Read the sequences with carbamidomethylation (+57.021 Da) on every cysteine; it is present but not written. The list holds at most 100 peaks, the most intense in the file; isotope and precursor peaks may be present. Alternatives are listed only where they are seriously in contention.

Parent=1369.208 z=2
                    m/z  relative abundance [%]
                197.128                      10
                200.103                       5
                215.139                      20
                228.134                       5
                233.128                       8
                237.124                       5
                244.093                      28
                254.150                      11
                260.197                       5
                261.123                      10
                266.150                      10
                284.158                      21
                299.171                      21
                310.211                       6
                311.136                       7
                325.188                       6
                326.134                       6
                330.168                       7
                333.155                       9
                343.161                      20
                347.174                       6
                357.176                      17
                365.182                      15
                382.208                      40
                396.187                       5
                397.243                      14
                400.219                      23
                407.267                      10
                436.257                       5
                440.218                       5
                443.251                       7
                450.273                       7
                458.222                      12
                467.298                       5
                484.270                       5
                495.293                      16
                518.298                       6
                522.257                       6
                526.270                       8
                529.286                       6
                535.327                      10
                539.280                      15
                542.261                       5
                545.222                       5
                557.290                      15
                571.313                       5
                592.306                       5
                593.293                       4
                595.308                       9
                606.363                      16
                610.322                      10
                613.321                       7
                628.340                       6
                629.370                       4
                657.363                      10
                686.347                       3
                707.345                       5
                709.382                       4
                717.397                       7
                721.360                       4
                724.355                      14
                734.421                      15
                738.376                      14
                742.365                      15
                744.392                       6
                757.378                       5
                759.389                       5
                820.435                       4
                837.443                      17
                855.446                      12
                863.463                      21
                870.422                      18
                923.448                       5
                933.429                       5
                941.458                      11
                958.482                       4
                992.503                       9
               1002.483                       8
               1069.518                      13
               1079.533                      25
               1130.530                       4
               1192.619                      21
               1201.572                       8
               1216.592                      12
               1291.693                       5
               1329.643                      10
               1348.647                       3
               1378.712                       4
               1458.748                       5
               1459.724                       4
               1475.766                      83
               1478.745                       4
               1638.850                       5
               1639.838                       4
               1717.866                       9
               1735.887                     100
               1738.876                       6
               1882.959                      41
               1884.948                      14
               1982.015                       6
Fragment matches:
* 260.20 = y2
* 407.27 = y3
* 535.33 = y4
* 606.36 = y5
* 734.42 = y6
* 863.46 = y7
* 992.50 = y8
* 1079.53 = y9
* 1192.62 = y10
* 1291.69 = y11
* 1378.71 = y12
* 1475.77 = y13
* 738.38 = y13++
* 1638.85 = y14
* 1735.89 = y15
* 1882.96 = y16
* 1982.02 = y17
* 299.17 = b3
* 400.22 = b4
* 628.34 = b6
* 855.45 = b8
* 518.30 = y4-NH3
* 717.40 = y6-NH3
* 1458.75 = y13-NH3
* 1717.87 = y15-H2O
* 382.21 = b4-H2O
* 495.29 = b5-H2O
* 610.32 = b6-H2O
* 837.44 = b8-H2O
* 197.13 = LT-H2O internal
* 200.10 = QA internal
* 215.14 = LT internal
* 228.13 = QV internal
* 233.13 = PY-CO internal
* 244.09 = DQ internal
* 261.12 = PY internal
* 266.15 = PSV-H2O internal
* 284.16 = PSV internal
* 330.17 = TID internal
* 343.16 = DQV internal
* 347.17 = AQF internal
* 357.18 = IDQ internal
* 397.24 = PSVL internal
* 443.25 = LTID internal
* 458.22 = TIDQ internal
* 613.32 = PSVLSE internal
* 657.36 = PYPSVL internal
Peptide call: GQLTIDQVFPYPSVLSEEQAQFLK, probability 99%
Mods: none
Share of listed intensity explained: 67%
Backbone bonds with an ion: 19 of 23
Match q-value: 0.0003
Protein: Very long-chain specific acyl-CoA dehydrogenase, mitochondrial (Acadvl, P50544)
Location: 81-104
Organism: Mus musculus
Residues whose order the peaks leave open: G1-L3, I5-D6, L23-K24

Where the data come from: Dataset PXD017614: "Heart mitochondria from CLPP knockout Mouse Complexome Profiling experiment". This one is from Mus musculus. Sample conditions: material: heart mitochondria; extract: digitonin, BN-PAGE gel slices. The digest was prepared with trypsin. Acquisition instrument: Q Exactive. Processing: isotope clusters collapsed and converted to charge 1; other peaks left as measured.